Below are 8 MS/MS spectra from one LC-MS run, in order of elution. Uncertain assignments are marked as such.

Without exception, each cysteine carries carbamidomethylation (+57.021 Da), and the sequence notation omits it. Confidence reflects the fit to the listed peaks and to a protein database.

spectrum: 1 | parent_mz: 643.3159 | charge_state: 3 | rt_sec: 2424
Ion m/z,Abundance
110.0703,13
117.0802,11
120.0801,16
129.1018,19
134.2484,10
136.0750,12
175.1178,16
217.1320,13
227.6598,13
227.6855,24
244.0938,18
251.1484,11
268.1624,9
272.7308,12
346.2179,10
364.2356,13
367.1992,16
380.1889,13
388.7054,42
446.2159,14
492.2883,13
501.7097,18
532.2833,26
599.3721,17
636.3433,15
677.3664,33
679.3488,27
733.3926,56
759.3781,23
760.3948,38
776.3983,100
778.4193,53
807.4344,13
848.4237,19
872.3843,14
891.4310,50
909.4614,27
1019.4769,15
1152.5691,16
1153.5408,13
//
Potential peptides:
- LHLQGQTMQDPFGEK[Carbamyl]R | 0.90
Elemental formula: C82H130N26O26S; Monoisotopic mass: 1926.9370 Da; Bonds covered: 12 of 15; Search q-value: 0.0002; Protein match: Ubiquitin-conjugating enzyme E2 Z (UBE2Z, Q9H832); Protein's organism: Homo sapiens; Order not fixed by the main ion series: L1-H2, G5-Q6, G13-E14
Peak annotations: 110.0703 -> Imm-H, 120.0801 -> Imm-F, 175.1178 -> y1, 244.0938 -> internal QD, 251.1484 -> b2, 346.2179 -> y2, 364.2356 -> b3, 380.1889 -> y6-17^2, 388.7054 -> y6^2, 446.2159 -> y7^2, 492.2883 -> b4, 532.2833 -> y4, 677.3664 -> b6, 679.3488 -> y5, 759.3781 -> y6-17, 760.3948 -> b7-18, 776.3983 -> y6, 778.4193 -> b7, 891.4310 -> y7, 909.4614 -> b8, 1019.4769 -> y8

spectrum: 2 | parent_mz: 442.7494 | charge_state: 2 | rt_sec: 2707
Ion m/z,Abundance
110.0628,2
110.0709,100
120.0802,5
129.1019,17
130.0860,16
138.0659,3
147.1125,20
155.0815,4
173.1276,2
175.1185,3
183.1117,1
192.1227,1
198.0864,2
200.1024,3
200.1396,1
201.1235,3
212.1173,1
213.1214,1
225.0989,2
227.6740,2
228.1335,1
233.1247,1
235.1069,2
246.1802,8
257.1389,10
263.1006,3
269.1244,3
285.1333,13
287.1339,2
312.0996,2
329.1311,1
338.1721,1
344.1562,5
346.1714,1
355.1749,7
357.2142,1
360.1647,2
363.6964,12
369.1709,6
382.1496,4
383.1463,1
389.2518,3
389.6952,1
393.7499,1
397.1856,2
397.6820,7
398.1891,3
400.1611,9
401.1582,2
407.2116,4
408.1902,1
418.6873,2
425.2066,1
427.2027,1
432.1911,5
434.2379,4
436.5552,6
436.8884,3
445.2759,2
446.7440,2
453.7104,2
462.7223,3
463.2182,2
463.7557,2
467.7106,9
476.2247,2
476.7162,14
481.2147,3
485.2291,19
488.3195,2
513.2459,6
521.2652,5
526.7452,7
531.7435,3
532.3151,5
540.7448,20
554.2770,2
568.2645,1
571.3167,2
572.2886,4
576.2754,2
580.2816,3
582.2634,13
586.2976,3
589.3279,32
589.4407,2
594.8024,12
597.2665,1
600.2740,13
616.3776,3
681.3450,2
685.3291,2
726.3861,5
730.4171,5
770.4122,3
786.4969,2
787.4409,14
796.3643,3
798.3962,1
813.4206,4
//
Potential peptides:
- PGNQVTLR | 0.80
- other | 0.20
Peak annotations: 155.0815 -> b2, 175.1185 -> y1, 269.1244 -> b3, 389.2518 -> y3, 397.1856 -> b4, 434.2379 -> p-17^2, 488.3195 -> y4, 616.3776 -> y5, 730.4171 -> y6, 770.4122 -> y7-17, 787.4409 -> y7

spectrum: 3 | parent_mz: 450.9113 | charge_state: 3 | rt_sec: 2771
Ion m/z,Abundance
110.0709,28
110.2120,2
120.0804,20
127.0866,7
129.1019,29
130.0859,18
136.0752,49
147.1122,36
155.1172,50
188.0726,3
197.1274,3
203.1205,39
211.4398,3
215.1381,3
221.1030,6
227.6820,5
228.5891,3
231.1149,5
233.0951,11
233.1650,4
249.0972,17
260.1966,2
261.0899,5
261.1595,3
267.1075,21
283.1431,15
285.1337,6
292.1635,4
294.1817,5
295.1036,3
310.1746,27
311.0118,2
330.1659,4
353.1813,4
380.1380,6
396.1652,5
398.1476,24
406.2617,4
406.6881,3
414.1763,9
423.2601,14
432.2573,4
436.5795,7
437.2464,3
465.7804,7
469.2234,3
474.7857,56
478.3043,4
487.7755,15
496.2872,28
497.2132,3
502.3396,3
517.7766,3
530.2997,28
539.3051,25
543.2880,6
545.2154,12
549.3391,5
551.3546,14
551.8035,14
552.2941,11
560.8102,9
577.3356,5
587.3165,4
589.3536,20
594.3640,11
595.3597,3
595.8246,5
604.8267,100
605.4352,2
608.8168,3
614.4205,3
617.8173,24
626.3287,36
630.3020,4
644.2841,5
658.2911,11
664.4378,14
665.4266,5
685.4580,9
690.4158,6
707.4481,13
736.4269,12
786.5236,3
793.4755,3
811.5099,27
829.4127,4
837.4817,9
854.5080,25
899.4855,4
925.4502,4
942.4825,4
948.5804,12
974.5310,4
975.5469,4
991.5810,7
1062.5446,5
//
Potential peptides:
- VMEHFIK[Carbamyl]LYK | 0.90
Elemental formula: C64H99N15O15S; Monoisotopic mass: 1349.7166 Da; Bonds covered: 9 of 9; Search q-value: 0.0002; Protein match: Endoplasmic reticulum chaperone BiP (HSPA5, P11021); Protein's organism: Homo sapiens; Order not fixed by the main ion series: none
Peak annotations: 110.0709 -> Imm-H, 120.0804 -> Imm-F, 129.1019 -> y1-18, 130.0859 -> y1-17, 136.0752 -> Imm-Y, 147.1122 -> y1, 203.1205 -> a2, 231.1149 -> b2, 292.1635 -> y2-18, 310.1746 -> y2, 380.1380 -> internal MEH-18, 396.1652 -> internal EHF-18, 398.1476 -> internal MEH, 414.1763 -> internal EHF, 423.2601 -> y3, 432.2573 -> internal FIK[Carbamyl], 469.2234 -> a4, 487.7755 -> y7-17^2, 496.2872 -> y7^2, 497.2132 -> b4, 545.2154 -> internal MEHF, 551.8035 -> y8-18^2, 552.2941 -> y8-17^2, 560.8102 -> y8^2, 577.3356 -> y4-17, 594.3640 -> y4, 617.8173 -> y9-17^2, 626.3287 -> y9^2, 644.2841 -> b5, 690.4158 -> y5-17, 707.4481 -> y5, 837.4817 -> y6-17, 854.5080 -> y6, 974.5310 -> y7-17, 991.5810 -> y7

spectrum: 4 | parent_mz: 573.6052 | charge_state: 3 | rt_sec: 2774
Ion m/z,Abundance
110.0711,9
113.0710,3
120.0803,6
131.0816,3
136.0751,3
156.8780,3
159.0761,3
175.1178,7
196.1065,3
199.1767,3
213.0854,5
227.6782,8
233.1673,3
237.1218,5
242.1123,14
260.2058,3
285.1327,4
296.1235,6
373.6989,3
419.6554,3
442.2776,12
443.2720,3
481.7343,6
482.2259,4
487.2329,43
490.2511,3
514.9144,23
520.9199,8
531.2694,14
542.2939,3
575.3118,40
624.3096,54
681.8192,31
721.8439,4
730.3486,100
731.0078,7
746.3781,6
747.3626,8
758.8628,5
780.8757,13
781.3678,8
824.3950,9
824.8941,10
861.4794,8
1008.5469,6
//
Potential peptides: no peptide assigned

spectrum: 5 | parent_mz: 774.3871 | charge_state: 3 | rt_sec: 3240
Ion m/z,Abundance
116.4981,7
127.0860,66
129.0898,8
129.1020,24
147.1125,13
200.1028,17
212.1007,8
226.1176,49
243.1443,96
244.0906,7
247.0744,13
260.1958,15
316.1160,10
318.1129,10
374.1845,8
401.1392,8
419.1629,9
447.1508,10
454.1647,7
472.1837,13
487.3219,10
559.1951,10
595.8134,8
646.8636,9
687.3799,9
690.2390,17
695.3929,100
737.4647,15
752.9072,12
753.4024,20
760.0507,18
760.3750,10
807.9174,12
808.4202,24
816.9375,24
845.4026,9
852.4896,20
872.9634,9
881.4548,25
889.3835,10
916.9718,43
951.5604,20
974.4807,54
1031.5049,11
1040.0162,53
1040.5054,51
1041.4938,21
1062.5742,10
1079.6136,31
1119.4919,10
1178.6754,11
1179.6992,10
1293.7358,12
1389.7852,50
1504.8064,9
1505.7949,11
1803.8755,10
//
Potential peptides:
- AK[Carbamyl]MDAEQDPNVQVDHLNLLK | 0.90
Elemental formula: C98H161N29O34S; Monoisotopic mass: 2320.1481 Da; Bonds covered: 16 of 19; Protein match: Nucleobindin-1 (NUCB1, Q02818); Protein's organism: Homo sapiens; Order not fixed by the main ion series: A1-K2, H15-L16, N17-L18
Peak annotations: 129.1020 -> y1-18, 147.1125 -> y1, 212.1007 -> internal PN, 226.1176 -> b2-17, 243.1443 -> b2, 244.0906 -> internal QD, 247.0744 -> internal MD, 260.1958 -> y2, 318.1129 -> internal MDA, 374.1845 -> b3, 447.1508 -> internal MDAE, 472.1837 -> b4-17, 487.3219 -> y4, 646.8636 -> y11^2, 695.3929 -> y12^2, 737.4647 -> y6, 752.9072 -> y13^2, 753.4024 -> y13^2 isotope, 808.4202 -> y14-17^2, 816.9375 -> y14^2, 852.4896 -> y7, 881.4548 -> y15^2, 916.9718 -> y16^2, 951.5604 -> y8, 974.4807 -> y17^2, 1040.0162 -> y18^2, 1079.6136 -> y9, 1178.6754 -> y10, 1389.7852 -> y12, 1504.8064 -> y13

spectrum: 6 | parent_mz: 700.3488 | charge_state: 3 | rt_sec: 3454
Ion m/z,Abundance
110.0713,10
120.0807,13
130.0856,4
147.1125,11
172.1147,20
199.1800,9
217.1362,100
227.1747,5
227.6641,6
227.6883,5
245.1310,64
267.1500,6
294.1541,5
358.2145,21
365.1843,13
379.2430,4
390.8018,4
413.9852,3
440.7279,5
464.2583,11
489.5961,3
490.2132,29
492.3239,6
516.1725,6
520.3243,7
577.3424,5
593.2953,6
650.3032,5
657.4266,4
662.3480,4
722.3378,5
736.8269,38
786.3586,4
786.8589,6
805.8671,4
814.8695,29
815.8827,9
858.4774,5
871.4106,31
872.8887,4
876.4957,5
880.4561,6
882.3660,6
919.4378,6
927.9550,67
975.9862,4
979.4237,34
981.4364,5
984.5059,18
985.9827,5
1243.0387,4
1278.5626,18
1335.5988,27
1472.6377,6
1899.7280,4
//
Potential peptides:
- MLLIGVHGPTTPCEEVSMK | 0.99
Elemental formula: C90H151N23O28S3; Monoisotopic mass: 2098.0261 Da; Bonds covered: 14 of 18; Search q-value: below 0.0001; Protein match: Filamin-B (FLNB, O75369); Protein's organism: Homo sapiens; Order not fixed by the main ion series: P9-T11, E15-V16, S17-M18
Peak annotations: 110.0713 -> Imm-H, 130.0856 -> y1-17, 147.1125 -> y1, 199.1800 -> internal LL-28, 217.1362 -> a2, 227.1747 -> internal LL, 245.1310 -> b2, 294.1541 -> internal GVH, 358.2145 -> b3, 365.1843 -> y3, 490.2132 -> y8^2, 516.1725 -> internal PCEE, 593.2953 -> y5, 722.3378 -> y6, 736.8269 -> y13^2, 786.3586 -> y14^2, 786.8589 -> y14^2 isotope, 805.8671 -> y15-18^2, 814.8695 -> y15^2, 871.4106 -> y16^2, 882.3660 -> y7, 919.4378 -> y17-17^2, 927.9550 -> y17^2, 975.9862 -> y18-17^2, 979.4237 -> y8, 984.5059 -> y18^2, 1278.5626 -> y11, 1335.5988 -> y12, 1472.6377 -> y13

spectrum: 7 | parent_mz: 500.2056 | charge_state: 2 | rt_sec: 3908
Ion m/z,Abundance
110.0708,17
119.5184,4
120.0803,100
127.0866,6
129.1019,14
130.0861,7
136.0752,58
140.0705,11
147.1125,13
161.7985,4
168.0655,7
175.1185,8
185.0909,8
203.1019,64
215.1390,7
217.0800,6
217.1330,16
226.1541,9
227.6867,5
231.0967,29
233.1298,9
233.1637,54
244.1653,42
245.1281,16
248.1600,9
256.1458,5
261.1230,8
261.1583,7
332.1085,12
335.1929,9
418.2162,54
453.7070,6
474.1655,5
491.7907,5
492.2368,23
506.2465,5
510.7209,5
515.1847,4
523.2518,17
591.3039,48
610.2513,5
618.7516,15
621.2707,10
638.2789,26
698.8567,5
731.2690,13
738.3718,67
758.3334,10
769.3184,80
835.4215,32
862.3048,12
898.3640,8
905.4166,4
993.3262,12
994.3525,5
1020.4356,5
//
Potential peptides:
- TEMDGMSTK | 0.99
Elemental formula: C38H66N10O17S2; Monoisotopic mass: 998.4049 Da; Bonds covered: 7 of 8; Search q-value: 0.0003; Protein match: Transitional endoplasmic reticulum ATPase (VCP, P55072); Protein's organism: Homo sapiens; Order not fixed by the main ion series: G5-M6
Peak annotations: 129.1019 -> y1-18, 130.0861 -> y1-17, 147.1125 -> y1, 203.1019 -> a2, 231.0967 -> b2, 248.1600 -> y2, 335.1929 -> y3, 523.2518 -> y5, 638.2789 -> y6, 769.3184 -> y7, 898.3640 -> y8

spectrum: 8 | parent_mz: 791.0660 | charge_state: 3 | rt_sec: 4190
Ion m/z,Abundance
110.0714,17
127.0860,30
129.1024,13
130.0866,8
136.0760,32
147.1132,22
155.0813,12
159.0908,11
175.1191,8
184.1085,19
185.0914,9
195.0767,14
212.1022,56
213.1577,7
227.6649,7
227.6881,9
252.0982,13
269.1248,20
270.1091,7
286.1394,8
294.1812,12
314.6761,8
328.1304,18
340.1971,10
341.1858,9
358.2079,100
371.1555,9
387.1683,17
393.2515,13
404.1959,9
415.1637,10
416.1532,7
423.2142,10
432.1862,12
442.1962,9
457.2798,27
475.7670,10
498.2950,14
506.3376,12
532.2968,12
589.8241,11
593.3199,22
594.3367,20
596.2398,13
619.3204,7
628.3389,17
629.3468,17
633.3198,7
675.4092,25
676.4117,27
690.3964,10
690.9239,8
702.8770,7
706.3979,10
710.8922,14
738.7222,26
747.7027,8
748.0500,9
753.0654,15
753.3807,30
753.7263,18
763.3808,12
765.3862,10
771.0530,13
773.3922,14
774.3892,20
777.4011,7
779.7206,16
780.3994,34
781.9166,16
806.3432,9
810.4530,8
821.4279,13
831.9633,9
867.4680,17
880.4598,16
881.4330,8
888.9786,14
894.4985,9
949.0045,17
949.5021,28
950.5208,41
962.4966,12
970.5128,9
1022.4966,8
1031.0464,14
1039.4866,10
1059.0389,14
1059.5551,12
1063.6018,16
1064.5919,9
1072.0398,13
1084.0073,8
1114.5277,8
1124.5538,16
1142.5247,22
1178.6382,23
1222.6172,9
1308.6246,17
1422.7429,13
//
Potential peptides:
- NPGYYDIQAK[Carbamyl]DLGIWHVPNK | 0.90
Elemental formula: C109H159N29O31; Monoisotopic mass: 2370.1757 Da; Bonds covered: 12 of 19; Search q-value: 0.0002; Order not fixed by the main ion series: N1-P2, D6-Q8, A9-K10, G13-W15, P18-N19
Peak annotations: 110.0714 -> Imm-H, 129.1024 -> y1-18, 130.0866 -> y1-17, 136.0760 -> Imm-Y, 147.1132 -> y1, 159.0908 -> Imm-W, 184.1085 -> a2, 195.0767 -> b2-17, 212.1022 -> b2, 252.0982 -> b3-17, 269.1248 -> b3, 286.1394 -> internal DLG, 340.1971 -> y3-18, 341.1858 -> y3-17, 358.2079 -> y3, 404.1959 -> a4, 415.1637 -> b4-17, 423.2142 -> internal WHV, 432.1862 -> b4, 457.2798 -> y4, 475.7670 -> y8^2, 532.2968 -> y9^2, 589.8241 -> y10^2, 594.3367 -> y5, 596.2398 -> internal PGYYD, 710.8922 -> y12^2, 763.3808 -> y6-17, 806.3432 -> b7-17, 880.4598 -> y15-17^2, 888.9786 -> y15^2, 950.5208 -> y8, 970.5128 -> y16^2, 1063.6018 -> y9, 1072.0398 -> y18-17^2, 1178.6382 -> y10

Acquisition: The sample was obtained from Homo sapiens. Conditions of this sample: material: colon biopsy tissue; clinical group: severe ulcerative colitis; treatment: none (no infliximab history). The digest was prepared with trypsin. Data were collected with HCD fragmentation on Orbitrap Exploris 480.